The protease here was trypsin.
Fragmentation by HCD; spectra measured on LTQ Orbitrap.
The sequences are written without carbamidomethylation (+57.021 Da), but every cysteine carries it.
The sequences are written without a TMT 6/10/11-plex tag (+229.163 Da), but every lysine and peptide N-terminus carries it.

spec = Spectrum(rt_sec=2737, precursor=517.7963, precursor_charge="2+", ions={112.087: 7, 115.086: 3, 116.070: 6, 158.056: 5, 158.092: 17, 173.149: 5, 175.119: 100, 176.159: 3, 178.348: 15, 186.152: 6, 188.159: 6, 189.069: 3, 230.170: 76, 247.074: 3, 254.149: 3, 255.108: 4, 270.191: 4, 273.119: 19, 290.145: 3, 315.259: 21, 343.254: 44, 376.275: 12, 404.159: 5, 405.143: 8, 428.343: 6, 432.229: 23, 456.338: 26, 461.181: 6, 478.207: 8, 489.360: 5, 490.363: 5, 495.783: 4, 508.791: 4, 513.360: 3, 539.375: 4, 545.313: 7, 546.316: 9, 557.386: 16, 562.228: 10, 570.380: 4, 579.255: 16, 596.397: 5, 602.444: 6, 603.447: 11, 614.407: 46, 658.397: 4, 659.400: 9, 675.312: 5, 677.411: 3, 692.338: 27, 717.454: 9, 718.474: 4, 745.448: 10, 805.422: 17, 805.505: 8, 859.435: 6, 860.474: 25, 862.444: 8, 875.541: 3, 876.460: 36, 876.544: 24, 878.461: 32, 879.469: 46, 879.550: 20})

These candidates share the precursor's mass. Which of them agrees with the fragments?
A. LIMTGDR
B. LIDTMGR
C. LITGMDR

The answer is C. The matched b and y ions number 8 for A, 6 for B and 11 for C.

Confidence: 0.99
Assigned peaks: 175.119: y1 | 290.145: y2 | 478.207: y4 | 579.255: y5 | 692.338: y6 | 343.254: b1 | 456.338: b2 | 557.386: b3 | 614.407: b4 | 745.448: b5 | 860.474: b6 | 158.092: y1-NH3 | 273.119: y2-NH3 | 404.159: y3-NH3 | 461.181: y4-NH3 | 562.228: y5-NH3 | 675.312: y6-NH3 | 539.375: b3-H2O | 596.397: b4-H2O | 315.259: a1 | 428.343: a2 | 717.454: a5 | 508.791: parent-H2O²⁺ | 189.069: int. GM | 247.074: int. MD | 405.143: int. TGMD | 112.087: immonium R-NH3 | 230.170: tag ion